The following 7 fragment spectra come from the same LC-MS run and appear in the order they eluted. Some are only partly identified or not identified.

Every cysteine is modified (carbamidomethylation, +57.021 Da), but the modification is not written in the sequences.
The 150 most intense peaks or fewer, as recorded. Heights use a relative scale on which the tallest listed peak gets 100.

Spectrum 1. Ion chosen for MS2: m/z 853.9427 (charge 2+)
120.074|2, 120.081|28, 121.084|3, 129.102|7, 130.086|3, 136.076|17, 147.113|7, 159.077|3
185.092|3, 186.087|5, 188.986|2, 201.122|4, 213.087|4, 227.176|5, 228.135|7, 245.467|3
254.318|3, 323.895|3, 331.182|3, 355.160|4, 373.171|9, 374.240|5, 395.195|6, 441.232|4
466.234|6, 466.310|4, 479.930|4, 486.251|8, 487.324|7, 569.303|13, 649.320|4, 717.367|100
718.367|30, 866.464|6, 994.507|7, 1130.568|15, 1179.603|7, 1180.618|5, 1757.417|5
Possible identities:
1. ISGDILYLDPPYNAR, 90%
Modifications: none
Precursor error: +1.9 ppm
Observed mass: 1705.871 Da
Labelled peaks: 136.076 -> Imm-Y; 185.092 -> DP-CO internal; 186.087 -> NA internal; 201.122 -> b2; 213.087 -> DP internal; 227.176 -> IL internal; 355.160 -> b4-H2O; 373.171 -> b4; 486.251 -> b5; 717.367 -> y6; 718.367 -> y6 13C

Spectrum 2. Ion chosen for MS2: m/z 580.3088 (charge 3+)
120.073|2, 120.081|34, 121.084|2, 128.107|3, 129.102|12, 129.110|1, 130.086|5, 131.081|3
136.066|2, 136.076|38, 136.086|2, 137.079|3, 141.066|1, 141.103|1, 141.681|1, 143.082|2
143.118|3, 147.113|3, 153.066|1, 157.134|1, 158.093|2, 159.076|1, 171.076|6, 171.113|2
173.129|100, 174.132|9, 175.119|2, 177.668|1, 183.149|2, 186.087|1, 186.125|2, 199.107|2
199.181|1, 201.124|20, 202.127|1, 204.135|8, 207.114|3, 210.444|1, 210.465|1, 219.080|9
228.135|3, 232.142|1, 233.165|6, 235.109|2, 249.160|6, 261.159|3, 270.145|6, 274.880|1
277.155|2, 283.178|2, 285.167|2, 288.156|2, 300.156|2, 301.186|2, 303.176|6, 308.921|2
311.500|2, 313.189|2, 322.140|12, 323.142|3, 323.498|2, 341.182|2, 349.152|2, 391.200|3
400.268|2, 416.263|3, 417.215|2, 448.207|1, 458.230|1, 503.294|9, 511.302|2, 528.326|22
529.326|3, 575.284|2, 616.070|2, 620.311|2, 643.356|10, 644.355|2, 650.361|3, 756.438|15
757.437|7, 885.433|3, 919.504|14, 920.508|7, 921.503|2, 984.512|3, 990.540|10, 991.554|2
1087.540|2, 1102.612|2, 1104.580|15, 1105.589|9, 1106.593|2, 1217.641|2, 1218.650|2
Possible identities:
1. SLSAYLNAYLDQRPK, 99%
Modifications: none
Precursor error: -0.2 ppm
Protein: Uncharacterized protein (F7218_07385, A0A7K1P208)
Residues: 34-48
Observed mass: 1737.905 Da
Labelled peaks: 129.102 -> y1-H2O; 130.086 -> y1-NH3; 131.081 -> SA-CO internal; 136.076 -> Imm-Y; 137.079 -> Imm-Y 13C; 141.066 -> SA-H2O internal; 147.113 -> y1; 158.093 -> NA-CO internal; 159.076 -> SA internal; 173.129 -> a2; 174.132 -> a2 13C; 186.087 -> NA internal; 201.124 -> b2; 202.127 -> b2 13C; 207.114 -> AY-CO internal; 228.135 -> LN internal; 235.109 -> AY internal; 249.160 -> YL-CO internal; 270.145 -> b3-H2O; 277.155 -> YL internal; 285.167 -> QR internal; 288.156 -> b3; 322.140 -> SAY internal; 323.142 -> SAY internal 13C; 341.182 -> b4-H2O; 349.152 -> NAY internal; 391.200 -> YLN internal; 400.268 -> y3; 511.302 -> y4-NH3; 528.326 -> y4; 529.326 -> y4 13C; 643.356 -> y5; 644.355 -> y5 13C; 756.438 -> y6; 757.437 -> y6 13C; 919.504 -> y7; 920.508 -> y7 13C; 921.503 -> y7 13C2; 990.540 -> y8; 1104.580 -> y9; 1105.589 -> y9 13C; 1106.593 -> y9 13C2

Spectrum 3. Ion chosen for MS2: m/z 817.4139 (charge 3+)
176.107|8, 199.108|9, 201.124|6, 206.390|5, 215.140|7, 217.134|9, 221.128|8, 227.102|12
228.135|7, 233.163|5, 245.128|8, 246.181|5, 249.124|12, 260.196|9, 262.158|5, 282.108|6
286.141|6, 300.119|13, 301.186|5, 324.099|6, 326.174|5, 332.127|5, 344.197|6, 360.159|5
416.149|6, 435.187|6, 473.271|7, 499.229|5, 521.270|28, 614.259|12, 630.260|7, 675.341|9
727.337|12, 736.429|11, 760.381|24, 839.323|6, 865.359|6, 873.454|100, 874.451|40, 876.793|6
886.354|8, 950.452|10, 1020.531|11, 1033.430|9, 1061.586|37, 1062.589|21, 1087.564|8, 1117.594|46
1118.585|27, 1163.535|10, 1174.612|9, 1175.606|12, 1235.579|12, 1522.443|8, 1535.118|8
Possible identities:
1. QCKEELDFIISTIPTHYDLK, 90%
Modifications: only the fixed ones
Precursor error: -0.0 ppm
Observed mass: 2449.220 Da
Labelled peaks: 260.196 -> y2; 499.229 -> PTHY internal; 521.270 -> y4-NH3; 614.259 -> PTHYD internal; 675.341 -> y5; 727.337 -> PTHYDL internal; 873.454 -> y7; 874.451 -> y7 13C; 886.354 -> b7-NH3; 1033.430 -> b8-NH3; 1087.564 -> y9; 1163.535 -> b9; 1174.612 -> y10; 1175.606 -> y10 13C

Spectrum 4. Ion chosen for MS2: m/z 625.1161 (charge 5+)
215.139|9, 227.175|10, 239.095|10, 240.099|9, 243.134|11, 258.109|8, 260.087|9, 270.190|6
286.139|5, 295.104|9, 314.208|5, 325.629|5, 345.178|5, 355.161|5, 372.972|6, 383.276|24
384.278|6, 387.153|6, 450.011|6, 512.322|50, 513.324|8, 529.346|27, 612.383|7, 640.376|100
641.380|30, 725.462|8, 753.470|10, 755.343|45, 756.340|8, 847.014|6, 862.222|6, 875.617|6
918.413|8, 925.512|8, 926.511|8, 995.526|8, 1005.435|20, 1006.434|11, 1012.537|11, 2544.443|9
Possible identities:
1. RIIEQLGDSLLLEQEIEHSYPHCWR, 90%
Modifications: only the fixed ones
Precursor error: -0.3 ppm
Protein: Isoleucine--tRNA ligase (ileS, P56456)
Residues: 379-403
Observed mass: 3120.544 Da
Labelled peaks: 215.139 -> IE-CO internal; 227.175 -> II internal; 240.099 -> EQ-H2O internal; 243.134 -> IE internal; 258.109 -> EQ internal; 260.087 -> GDS internal; 270.190 -> b2; 286.139 -> LGD internal; 314.208 -> SLL internal; 383.276 -> b3; 384.278 -> b3 13C; 387.153 -> EQE internal; 512.322 -> b4; 513.324 -> b4 13C; 612.383 -> a5; 640.376 -> b5; 641.380 -> b5 13C; 725.462 -> a6; 753.470 -> b6; 755.343 -> y5; 756.340 -> y5 13C; 918.413 -> y6; 925.512 -> b8; 926.511 -> b8 13C; 995.526 -> b9-NH3; 1005.435 -> y7; 1006.434 -> y7 13C; 1012.537 -> b9

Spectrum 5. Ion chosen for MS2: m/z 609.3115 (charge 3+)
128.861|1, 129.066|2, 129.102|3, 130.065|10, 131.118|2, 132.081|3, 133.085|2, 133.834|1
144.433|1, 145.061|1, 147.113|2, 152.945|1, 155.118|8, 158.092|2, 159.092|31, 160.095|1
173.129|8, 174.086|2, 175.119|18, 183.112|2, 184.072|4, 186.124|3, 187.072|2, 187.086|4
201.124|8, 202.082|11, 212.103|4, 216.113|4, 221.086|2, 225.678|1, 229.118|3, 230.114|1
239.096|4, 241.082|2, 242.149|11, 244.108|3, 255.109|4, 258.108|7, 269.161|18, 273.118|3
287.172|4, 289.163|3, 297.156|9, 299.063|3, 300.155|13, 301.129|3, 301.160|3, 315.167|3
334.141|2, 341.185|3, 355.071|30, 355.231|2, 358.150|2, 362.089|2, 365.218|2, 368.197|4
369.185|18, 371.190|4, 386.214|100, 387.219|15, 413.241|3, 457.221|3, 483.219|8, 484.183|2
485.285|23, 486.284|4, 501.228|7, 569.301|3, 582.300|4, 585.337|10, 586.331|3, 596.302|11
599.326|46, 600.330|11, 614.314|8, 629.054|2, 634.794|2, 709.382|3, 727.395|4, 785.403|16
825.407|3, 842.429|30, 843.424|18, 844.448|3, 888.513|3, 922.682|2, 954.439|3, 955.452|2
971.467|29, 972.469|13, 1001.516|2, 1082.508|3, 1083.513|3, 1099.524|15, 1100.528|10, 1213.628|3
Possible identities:
1. GGSIADIIQEGWNVPNR, 99%
Modifications: none
Precursor error: +0.4 ppm
Protein: Bifunctional DNA-directed RNA polymerase subunit beta-beta' (rpoBC, O25806)
Residues: 2422-2438
Observed mass: 1824.913 Da
Labelled peaks: 145.061 -> GS internal; 158.092 -> y1-NH3; 159.092 -> Imm-W; 160.095 -> Imm-W 13C; 173.129 -> SI-CO internal; 174.086 -> a3; 175.119 -> y1; 183.112 -> SI-H2O internal; 184.072 -> b3-H2O; 187.072 -> AD internal; 201.124 -> SI internal; 202.082 -> b3; 212.103 -> PN internal; 216.113 -> GW-CO internal; 229.118 -> DI internal; 230.114 -> QE-CO internal; 242.149 -> IQ internal; 244.108 -> GW internal; 258.108 -> QE internal; 287.172 -> a4; 289.163 -> y2; 297.156 -> b4-H2O; 300.155 -> IAD internal; 301.129 -> WN internal; 301.160 -> IAD internal 13C; 315.167 -> b4; 355.231 -> IIQ internal; 358.150 -> GWN internal; 368.197 -> b5-H2O; 369.185 -> y3-NH3; 371.190 -> IQE internal; 386.214 -> y3; 387.219 -> y3 13C; 413.241 -> IADI internal; 457.221 -> GWNV internal; 483.219 -> b6-H2O; 485.285 -> y4; 486.284 -> y4 13C; 501.228 -> b6; 582.300 -> y5-NH3; 596.302 -> b7-H2O; 599.326 -> y5; 600.330 -> y5 13C; 614.314 -> b7; 709.382 -> b8-H2O; 727.395 -> b8; 785.403 -> y6; 825.407 -> y7-NH3; 842.429 -> y7; 954.439 -> y8-NH3; 971.467 -> y8; 972.469 -> y8 13C; 1082.508 -> y9-NH3; 1083.513 -> y9-NH3 13C; 1099.524 -> y9; 1100.528 -> y9 13C

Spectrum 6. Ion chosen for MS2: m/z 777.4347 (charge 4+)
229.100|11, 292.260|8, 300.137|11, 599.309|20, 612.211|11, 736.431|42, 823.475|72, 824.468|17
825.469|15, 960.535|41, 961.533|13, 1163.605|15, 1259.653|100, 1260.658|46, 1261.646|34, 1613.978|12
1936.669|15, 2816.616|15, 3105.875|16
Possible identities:
1. RALEEVRPILIESDLLPMAHSSILFTR, 60%
Observed mass: 3105.710 Da
Labelled peaks: 229.100 -> PM internal; 300.137 -> PMA internal; 599.309 -> b5; 736.431 -> y6; 823.475 -> y7; 960.535 -> y8; 961.533 -> y8 13C; 1259.653 -> y11; 1260.658 -> y11 13C

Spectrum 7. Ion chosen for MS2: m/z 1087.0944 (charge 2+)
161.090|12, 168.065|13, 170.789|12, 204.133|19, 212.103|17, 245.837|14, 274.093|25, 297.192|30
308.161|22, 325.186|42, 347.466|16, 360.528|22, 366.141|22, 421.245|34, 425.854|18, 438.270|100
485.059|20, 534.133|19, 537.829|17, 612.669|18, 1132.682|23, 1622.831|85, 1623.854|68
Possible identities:
1. NPLLIPVSSGPYVIASFDVGK, 90%
Modifications: none
Precursor error: -4.1 ppm
Observed mass: 2172.174 Da
Labelled peaks: 204.133 -> y2; 212.103 -> b2; 297.192 -> a3; 308.161 -> b3-NH3; 325.186 -> b3; 421.245 -> b4-NH3; 438.270 -> b4; 1622.831 -> y16

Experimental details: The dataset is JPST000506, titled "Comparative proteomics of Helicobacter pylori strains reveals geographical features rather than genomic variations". Proteolysis was carried out with trypsin.